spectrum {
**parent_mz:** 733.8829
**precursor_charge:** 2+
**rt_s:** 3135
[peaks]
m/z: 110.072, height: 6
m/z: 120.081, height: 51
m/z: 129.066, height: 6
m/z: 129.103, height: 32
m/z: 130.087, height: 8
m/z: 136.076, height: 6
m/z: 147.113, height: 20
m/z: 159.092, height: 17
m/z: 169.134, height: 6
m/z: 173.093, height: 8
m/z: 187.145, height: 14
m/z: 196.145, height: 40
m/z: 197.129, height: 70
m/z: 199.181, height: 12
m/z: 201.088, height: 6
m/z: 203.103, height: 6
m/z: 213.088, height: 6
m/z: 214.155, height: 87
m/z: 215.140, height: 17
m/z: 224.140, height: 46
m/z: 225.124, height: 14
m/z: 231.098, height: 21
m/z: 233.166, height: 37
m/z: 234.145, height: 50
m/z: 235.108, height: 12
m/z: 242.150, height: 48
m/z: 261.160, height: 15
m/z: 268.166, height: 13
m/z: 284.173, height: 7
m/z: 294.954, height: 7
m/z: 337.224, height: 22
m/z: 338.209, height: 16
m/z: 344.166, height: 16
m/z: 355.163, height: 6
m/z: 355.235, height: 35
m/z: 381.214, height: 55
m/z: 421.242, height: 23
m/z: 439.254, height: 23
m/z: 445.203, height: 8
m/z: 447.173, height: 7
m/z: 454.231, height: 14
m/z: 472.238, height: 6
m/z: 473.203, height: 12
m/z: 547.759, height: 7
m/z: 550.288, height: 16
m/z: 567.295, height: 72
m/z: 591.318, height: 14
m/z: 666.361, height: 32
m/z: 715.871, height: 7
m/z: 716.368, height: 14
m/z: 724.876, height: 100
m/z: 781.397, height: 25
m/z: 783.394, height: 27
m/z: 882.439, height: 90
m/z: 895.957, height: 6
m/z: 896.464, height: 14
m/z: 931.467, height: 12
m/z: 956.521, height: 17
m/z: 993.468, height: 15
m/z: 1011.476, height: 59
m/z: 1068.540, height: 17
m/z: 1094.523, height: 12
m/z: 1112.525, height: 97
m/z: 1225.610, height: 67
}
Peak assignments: y1 +K = 147.113; y2 +S = 234.145; y3 +F = 381.214; y4 +W = 567.295; y5 +V = 666.361; y6 +D = 781.397; y7 +T = 882.439; y8 +E = 1011.476; y9 +T = 1112.525; y10 +L = 1225.610; b2 +QL = 242.150; b3 +L = 355.235; y1-H2O = 129.103; y1-NH3 = 130.087; y8-H2O = 993.468; y9-H2O = 1094.523; y9-H2O^2+ = 547.759; b2-H2O = 224.140; b2-NH3 = 225.124; b3-H2O = 337.224; b3-NH3 = 338.209; b4-NH3 = 439.254; b7-H2O = 783.394; b9-H2O = 1068.540; a2 = 214.155; precursor-H2O^2+ = 724.876; internal LT-CO = 187.145; internal LT-H2O = 197.129; internal TE-CO = 203.103; internal TE-H2O = 213.088; internal LT = 215.140; internal TE = 231.098; internal FS = 235.108; internal TETD = 447.173; immonium F = 120.081; immonium W = 159.092
Ranked matches:
1. QLLTETDVWFSK, probability 99%
Modified residues: none
Molecular formula: C68H103N15O21
Backbone bonds with an ion: 10 of 11
Measured neutral mass: 1465.751 Da
Stretches of unproven order: Q1-L2

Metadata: The material is from Homo sapiens. Digestion: trypsin. Ion dissociation was performed by HCD.